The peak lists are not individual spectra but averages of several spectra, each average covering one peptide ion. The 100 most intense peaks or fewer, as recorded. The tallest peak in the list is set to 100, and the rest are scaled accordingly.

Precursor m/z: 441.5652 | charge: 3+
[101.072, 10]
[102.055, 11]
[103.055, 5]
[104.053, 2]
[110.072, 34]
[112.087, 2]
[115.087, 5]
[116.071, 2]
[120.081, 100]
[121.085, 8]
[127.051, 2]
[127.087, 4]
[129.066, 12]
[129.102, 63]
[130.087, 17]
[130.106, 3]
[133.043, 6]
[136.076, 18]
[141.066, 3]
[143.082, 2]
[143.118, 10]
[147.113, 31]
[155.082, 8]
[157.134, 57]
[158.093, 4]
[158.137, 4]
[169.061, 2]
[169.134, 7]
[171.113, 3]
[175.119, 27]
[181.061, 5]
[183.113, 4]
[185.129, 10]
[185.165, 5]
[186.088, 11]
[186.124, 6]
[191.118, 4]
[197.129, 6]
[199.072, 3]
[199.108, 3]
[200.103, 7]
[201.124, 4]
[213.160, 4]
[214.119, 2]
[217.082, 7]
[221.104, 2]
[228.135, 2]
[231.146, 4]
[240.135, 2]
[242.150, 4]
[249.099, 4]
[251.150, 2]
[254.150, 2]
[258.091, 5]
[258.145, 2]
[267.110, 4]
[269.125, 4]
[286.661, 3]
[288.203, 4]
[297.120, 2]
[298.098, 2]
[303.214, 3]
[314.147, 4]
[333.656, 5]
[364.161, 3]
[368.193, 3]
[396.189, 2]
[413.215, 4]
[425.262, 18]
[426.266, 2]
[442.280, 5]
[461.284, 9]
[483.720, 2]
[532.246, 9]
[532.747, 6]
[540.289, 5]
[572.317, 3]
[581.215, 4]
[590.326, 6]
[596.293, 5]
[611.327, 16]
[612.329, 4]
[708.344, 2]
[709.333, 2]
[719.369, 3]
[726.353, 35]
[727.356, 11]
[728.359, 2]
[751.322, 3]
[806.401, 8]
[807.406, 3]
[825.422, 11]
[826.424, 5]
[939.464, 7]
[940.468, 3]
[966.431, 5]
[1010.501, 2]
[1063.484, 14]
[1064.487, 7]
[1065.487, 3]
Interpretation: AIGAANVDADHIR (prob. 0.99)
Mods: none
Formula: C55H91N19O19
Monoisotopic mass: 1321.6739 Da
Explained intensity: 34%
Source protein: NADH-specific methylglyoxal reductase (ydjG, P77256)
Protein positions: 165-177
Protein's organism: Escherichia coli
Order not shown by the fragments: A1-I2
Fragment annotation:
H immonium	110.072
R-NH3 immonium	112.087
a2	157.134
y1-NH3	158.093
a2 isotope	158.137
y1	175.119
b2	185.129
int. GAA	200.103
b3	242.150
y2	288.203
int. GAAN	314.147
y7²⁺	413.215
y3	425.262
y3 isotope	426.266
y4	540.289
y5	611.327
y5 isotope	612.329
y6-H2O	708.344
y6-NH3	709.333
y6	726.353
y6 isotope	727.356
y6 2nd isotope	728.359
y7	825.422
y7 isotope	826.424
y8	939.464
y8 isotope	940.468
y9	1010.501

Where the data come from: Taxon: Escherichia coli. Fragmentation | HCD.